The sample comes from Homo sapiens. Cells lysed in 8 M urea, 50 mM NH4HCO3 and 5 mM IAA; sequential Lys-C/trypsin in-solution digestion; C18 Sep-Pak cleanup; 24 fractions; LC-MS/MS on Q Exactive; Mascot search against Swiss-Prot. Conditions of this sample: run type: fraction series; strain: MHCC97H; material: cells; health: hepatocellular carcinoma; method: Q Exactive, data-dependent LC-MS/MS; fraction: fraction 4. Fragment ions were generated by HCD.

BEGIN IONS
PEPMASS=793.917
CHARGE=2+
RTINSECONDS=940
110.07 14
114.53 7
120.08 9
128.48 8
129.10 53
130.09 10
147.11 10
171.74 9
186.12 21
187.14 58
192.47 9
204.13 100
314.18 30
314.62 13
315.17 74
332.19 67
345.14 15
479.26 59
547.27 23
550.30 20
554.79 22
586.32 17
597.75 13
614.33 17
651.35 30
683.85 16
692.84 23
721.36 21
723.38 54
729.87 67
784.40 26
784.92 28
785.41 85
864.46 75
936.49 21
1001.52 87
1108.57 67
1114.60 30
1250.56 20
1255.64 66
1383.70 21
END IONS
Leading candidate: KSEQLHNVTAFQGK (confidence 99%)
Mods: none | Elemental formula: C69H111N21O22 | Calculated monoisotopic mass: 1585.8213 Da | Share of listed intensity explained: 84% | Cleavages seen: 10 of 13 | Species: Homo sapiens
Fragment annotation: immonium H 110.07, immonium F 120.08, y1-H2O 129.10, y1-NH3 130.09, y1 147.11, y2-H2O 186.12, y2 204.13, y3-H2O 314.18, y3-NH3 315.17, y3 332.19, internal-SEQ 345.14, y4 479.26, y5 550.30, b10++ 554.79, b5 586.32, y6 651.35, b12-NH3++ 683.85, y13-NH3++ 721.36, b6 723.38, y13++ 729.87, parent-H2O++ 784.92, parent-NH3++ 785.41, y8 864.46, b8 936.49, y9 1001.52, b10 1108.57, y10 1114.60, b11 1255.64, b12 1383.70